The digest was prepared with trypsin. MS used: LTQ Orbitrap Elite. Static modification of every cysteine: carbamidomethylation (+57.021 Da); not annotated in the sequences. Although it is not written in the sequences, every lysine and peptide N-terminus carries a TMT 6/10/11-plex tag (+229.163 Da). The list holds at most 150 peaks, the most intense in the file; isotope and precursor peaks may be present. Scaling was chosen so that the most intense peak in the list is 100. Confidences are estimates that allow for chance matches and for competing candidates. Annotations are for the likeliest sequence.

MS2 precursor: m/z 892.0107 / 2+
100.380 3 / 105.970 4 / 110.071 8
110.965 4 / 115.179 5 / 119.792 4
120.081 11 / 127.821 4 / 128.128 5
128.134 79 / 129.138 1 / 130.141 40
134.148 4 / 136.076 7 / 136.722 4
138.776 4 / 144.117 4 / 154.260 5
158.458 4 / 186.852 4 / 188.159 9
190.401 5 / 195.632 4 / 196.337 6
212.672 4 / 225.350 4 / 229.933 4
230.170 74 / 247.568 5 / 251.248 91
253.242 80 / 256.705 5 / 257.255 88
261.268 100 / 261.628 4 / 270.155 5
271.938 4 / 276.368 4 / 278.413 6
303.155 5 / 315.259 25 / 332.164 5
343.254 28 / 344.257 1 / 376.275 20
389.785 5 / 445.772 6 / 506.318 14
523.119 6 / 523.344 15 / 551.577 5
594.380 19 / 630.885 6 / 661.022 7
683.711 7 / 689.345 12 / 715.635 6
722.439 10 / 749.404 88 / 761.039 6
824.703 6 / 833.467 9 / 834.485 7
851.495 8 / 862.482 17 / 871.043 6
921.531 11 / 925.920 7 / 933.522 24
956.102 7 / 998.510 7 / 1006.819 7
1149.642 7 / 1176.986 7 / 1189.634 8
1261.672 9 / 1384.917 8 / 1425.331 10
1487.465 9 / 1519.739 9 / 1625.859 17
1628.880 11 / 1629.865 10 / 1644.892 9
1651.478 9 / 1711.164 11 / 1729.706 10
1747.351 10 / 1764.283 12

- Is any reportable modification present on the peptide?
  No, none to report.

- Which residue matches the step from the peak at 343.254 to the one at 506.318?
  Gap 163.064: tyrosine (Y), residue mass 163.063.

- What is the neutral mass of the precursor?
  The m/z less the proton mass (1.00728), all multiplied by 2, is 1782.007 Da.

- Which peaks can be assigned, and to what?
  120.081: F immonium | 128.128: reporter | 128.134: reporter | 129.138: reporter | 130.141: reporter | 136.076: Y immonium | 230.170: whole tag | 315.259: a1 | 343.254: b1 | 344.257: b1 M+1 | 376.275: y1 | 506.318: b2 | 523.344: y2 | 594.380: y3 | 722.439: y4 | 749.404: b4 | 833.467: y5-NH3 | 834.485: a5 | 862.482: b5 | 921.531: y6 | 933.522: b6 | 1149.642: y8 | 1189.634: b8

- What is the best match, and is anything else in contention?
  - LYQDIAQQAFK, 99%

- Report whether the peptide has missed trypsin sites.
  No.